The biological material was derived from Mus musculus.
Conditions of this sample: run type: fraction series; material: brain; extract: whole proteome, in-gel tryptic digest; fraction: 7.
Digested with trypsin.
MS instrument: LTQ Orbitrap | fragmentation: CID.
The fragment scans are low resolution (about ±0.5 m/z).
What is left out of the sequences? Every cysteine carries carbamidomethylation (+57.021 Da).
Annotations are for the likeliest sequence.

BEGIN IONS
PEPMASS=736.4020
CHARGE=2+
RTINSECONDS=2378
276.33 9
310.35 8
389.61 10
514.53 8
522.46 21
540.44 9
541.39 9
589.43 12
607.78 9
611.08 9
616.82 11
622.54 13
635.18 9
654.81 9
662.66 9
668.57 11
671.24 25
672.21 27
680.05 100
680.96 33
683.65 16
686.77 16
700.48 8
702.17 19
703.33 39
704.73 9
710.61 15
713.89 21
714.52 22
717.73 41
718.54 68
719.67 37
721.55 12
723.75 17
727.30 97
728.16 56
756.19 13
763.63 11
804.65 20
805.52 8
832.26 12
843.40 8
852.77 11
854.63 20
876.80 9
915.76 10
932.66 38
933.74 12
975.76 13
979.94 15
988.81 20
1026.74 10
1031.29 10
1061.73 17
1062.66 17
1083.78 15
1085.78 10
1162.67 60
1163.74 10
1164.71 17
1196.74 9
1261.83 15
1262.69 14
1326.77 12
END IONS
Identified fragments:
276.33,y2+ +EK
389.61,y3+ +I
703.33,y6+ +SQV
804.65,y7+ +T
932.66,y8+ +Q
1061.73,y9+ +E
1162.67,y10+ +T
1261.83,y11+ +V
680.05,y12++ +P
310.35,b3+ +IPV
540.44,b5+ +TE
668.57,b6+ +Q
1083.78,b10+
1196.74,b11+ +I
522.46,b5-H2O+
727.30,p-H2O++
805.52,y7+ 13C
933.74,y8+ 13C
1163.74,y10+ 13C
1262.69,y11+ 13C
First choice: IPVTEQTSQVIEK
Match confidence: near certain, 99%
Molecular formula: C64H110N16O23
Precursor error: -2.4 ppm
Intensity explained: 41%
Backbone bonds with an ion: 9 of 12
Protein: Endoplasmic reticulum junction formation protein lunapark (Lnpk, Q7TQ95)
Taxon: Mus musculus
Measured neutral mass: 1470.789 Da